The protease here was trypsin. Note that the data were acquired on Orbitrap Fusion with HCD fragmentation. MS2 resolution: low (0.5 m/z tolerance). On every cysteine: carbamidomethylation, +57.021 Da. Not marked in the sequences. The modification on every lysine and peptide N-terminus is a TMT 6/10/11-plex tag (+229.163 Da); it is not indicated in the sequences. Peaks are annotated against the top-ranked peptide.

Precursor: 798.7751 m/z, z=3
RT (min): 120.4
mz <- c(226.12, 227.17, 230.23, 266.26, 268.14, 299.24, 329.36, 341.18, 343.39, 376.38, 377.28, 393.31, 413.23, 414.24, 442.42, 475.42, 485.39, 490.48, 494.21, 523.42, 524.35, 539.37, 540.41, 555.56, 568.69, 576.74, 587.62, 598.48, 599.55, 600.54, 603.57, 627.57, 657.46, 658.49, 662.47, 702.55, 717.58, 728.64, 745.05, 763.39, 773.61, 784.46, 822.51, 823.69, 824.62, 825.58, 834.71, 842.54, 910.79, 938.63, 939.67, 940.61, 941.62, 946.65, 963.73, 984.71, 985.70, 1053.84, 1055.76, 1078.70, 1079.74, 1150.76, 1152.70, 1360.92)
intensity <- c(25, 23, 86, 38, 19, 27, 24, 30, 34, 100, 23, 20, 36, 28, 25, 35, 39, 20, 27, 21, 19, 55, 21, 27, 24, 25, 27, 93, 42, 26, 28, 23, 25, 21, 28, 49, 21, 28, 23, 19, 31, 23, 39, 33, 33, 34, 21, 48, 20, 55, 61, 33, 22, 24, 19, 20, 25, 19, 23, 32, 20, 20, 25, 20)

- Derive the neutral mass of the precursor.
  Evaluating 3 × (m/z − 1.00728) gives 2393.303 Da.

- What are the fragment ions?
  376.38 y1, 539.37 y2, 702.55 y3, 773.61 y4, 963.73 y5, 1078.70 y6, 343.39 b1, 485.39 b3, 598.48 b4, 824.62 b6, 938.63 b7, 946.65 y14-H2O++ or y5-NH3, 377.28 y1 isotope, 540.41 y2 isotope, 599.55 b4 isotope, 1079.74 y6 isotope

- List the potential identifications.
  1. LAALPENPPAIDW(kyn)AYYK (confidence 90%)

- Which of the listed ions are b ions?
  b1, b3, b4, b6 and b7.

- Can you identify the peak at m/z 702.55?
  The signal at m/z 702.55 corresponds to y3, namely the last 3 residues (YYK), charge 1+.